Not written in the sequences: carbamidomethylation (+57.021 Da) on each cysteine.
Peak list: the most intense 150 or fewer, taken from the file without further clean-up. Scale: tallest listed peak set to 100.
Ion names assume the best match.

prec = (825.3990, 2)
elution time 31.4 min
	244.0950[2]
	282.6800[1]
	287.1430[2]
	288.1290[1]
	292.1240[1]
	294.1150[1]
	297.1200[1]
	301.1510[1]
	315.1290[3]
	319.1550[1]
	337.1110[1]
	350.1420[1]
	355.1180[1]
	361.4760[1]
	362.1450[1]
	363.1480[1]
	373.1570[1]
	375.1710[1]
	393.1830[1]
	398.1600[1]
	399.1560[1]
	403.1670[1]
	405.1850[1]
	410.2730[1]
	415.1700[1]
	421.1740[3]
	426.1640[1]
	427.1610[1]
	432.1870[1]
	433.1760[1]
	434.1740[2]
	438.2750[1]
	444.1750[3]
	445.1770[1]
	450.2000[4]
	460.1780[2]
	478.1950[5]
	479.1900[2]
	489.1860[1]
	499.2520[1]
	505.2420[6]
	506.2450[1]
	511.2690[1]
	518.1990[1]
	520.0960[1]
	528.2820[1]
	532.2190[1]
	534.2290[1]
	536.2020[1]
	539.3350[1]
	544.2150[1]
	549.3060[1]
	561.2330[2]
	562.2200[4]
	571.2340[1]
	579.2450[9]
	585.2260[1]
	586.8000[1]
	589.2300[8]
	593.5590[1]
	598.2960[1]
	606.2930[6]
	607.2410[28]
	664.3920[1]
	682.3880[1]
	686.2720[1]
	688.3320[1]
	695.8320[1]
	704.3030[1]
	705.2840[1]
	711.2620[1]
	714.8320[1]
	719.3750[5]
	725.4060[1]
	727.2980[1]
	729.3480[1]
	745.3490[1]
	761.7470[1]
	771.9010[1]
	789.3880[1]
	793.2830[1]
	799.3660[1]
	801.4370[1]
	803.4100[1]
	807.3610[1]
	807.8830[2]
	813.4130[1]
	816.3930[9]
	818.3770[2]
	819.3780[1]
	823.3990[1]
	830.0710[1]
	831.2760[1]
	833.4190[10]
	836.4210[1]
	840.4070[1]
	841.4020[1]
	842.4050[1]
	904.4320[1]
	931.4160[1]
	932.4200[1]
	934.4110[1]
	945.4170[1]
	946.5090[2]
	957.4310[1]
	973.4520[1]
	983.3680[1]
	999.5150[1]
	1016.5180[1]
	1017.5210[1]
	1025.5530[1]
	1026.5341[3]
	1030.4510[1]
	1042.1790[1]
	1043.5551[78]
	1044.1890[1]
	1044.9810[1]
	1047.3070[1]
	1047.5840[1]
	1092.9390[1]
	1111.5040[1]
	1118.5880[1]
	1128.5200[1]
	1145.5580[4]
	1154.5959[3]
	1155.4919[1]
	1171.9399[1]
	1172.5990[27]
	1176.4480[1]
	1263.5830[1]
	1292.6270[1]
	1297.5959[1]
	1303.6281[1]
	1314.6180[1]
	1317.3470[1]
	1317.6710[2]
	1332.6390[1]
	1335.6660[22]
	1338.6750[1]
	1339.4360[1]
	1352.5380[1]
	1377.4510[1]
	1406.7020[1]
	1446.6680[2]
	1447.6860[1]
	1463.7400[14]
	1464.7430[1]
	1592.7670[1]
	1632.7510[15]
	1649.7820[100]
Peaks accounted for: 244.10 [b3]; 297.12 [b4-H2O]; 301.15 [y3-H2O]; 315.13 [b4]; 421.17 [EGAY internal]; 438.28 [PINL internal]; 450.20 [a5]; 460.18 [b5-H2O]; 478.20 [b5]; 505.24 [y4]; 506.25 [y4 M+1]; 579.25 [a6]; 586.80 [y10²⁺]; 589.23 [b6-H2O]; 606.29 [y5]; 607.24 [b6]; 686.27 [b7-H2O]; 704.30 [b7]; 719.38 [y6]; 725.41 [PINLTW internal]; 799.37 [b8-H2O]; 816.39 [prec-H2O²⁺]; 833.42 [y7]; 931.42 [b9]; 932.42 [b9 M+1]; 946.51 [y8]; 1025.55 [y9-H2O]; 1026.53 [y9-NH3]; 1043.56 [y9]; 1128.52 [b11-NH3]; 1145.56 [b11]; 1154.60 [y10-H2O]; 1172.60 [y10]; 1314.62 [b12-NH3]; 1317.67 [y11-H2O]; 1335.67 [y11]; 1406.70 [y12]; 1446.67 [b13]; 1463.74 [y13]; 1464.74 [y13 M+1]; 1592.77 [y14]; 1649.78 [prec]
Interpretation: GEGAYEPINLTWDGK (near certain, 99%)
Modifications: none
Formula: C74H108N18O25
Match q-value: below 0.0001
Protein match: Histone-lysine N-methyltransferase (AM587_10011003, W2N658)
Position in protein: 116-130
Taxon: Phytophthora nicotianae
Neutral mass: 1648.783 Da
Residues the ladder does not order: W12-D13, G14-K15

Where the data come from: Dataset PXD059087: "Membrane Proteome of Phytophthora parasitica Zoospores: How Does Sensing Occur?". Sample: Phytophthora nicotianae. Conditions of this sample: material: zoospore flagella membrane fraction; time: zoospore stage; medium: V8 liquid medium, then 2% water agar for 7 days, zoospores released in water; extract: membrane-enriched (Mem-PER), SDS-PAGE gel band in-gel tryptic digest. The proteins had been digested by trypsin. Mass spectrometer: timsTOF Pro.